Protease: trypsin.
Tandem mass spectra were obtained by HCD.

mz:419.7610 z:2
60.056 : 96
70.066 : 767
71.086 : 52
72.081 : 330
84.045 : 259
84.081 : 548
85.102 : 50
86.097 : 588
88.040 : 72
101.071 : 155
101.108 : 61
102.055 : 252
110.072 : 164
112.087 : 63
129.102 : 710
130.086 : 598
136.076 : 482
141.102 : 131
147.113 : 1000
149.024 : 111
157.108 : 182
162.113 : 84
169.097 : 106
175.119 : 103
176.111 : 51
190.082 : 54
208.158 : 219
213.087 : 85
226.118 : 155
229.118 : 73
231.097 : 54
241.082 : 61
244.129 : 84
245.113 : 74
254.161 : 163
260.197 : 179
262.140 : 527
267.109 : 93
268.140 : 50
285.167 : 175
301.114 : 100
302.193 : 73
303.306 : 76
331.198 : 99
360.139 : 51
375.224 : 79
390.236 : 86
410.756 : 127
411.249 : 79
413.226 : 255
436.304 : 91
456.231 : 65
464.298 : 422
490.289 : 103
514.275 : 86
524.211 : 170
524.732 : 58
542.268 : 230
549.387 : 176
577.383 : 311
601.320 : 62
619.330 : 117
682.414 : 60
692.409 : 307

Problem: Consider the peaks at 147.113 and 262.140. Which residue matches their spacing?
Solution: Gap: 115.027 | Match: aspartate (D) | Residue mass: 115.027

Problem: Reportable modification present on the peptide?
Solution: None.

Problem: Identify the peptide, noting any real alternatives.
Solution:
1. RPPLLDK, probability 0.99

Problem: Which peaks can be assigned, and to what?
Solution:
70.066 → immonium P
84.081 → immonium K-NH3
86.097 → immonium L/I
88.040 → immonium D
101.108 → immonium K
112.087 → immonium R-NH3
129.102 → y1-H2O
130.086 → y1-NH3
147.113 → y1
229.118 → int. LD
244.129 → y2-H2O
245.113 → y2-NH3
254.161 → b2
262.140 → y2
375.224 → y3
410.756 → precursor-H2O 2+
411.249 → precursor-NH3 2+
436.304 → a4
464.298 → b4
549.387 → a5
577.383 → b5
682.414 → y6
692.409 → b6

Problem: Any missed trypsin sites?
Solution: No site was missed.

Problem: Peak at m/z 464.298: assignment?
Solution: Peak at m/z 464.298, assigned b4: the first 4 residues (RPPL), charge 1+.

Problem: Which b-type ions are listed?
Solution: b2, b4, b5 and b6.

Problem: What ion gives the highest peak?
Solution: m/z 147.113 is identified as y1, representing the last residue (K), charge 1+.